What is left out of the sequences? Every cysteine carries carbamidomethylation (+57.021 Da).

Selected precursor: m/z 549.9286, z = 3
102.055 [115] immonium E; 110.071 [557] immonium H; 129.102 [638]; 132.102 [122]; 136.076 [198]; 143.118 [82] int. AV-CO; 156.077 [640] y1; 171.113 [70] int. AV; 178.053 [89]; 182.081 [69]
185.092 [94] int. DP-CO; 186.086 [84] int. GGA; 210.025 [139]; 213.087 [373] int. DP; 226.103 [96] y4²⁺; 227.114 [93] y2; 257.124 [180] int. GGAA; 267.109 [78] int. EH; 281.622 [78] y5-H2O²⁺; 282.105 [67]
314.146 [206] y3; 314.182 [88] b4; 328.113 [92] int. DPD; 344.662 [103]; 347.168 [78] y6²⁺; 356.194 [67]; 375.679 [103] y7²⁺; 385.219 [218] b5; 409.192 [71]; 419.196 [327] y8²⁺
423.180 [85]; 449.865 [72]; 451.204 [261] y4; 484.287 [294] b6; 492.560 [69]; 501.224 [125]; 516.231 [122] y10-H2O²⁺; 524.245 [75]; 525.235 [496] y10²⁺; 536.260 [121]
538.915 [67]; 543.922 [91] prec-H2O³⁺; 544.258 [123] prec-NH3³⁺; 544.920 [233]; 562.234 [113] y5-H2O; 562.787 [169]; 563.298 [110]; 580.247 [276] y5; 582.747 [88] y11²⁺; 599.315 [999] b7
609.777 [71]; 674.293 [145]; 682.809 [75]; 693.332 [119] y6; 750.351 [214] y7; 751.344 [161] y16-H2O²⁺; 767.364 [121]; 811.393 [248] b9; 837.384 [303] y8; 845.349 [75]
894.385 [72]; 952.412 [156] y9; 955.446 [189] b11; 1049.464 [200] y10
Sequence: KGGAAVDPDSGLEHSAH
Chance of being right: 99%
PTMs: none | Monoisotopic mass: 1646.7649 Da | Mass error: -0.5 ppm | Intensity explained: 71% | Bonds covered: 13 of 16 | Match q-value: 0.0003 | Species: Homo sapiens | Observed mass: 1646.764 Da | Specificity: one end was not made by the enzyme | Stretches of unproven order: K1-A4

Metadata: Sample: Homo sapiens. Sample conditions: material: prefrontal cortex, sarkosyl-insoluble filament extract; clinical group: FTLD-TDP type C; extract: sarkosyl-insoluble, chymotrypsin digest; fraction: 1. The peptides come from proteins digested with chymotrypsin. Measured on Q Exactive Plus (HCD).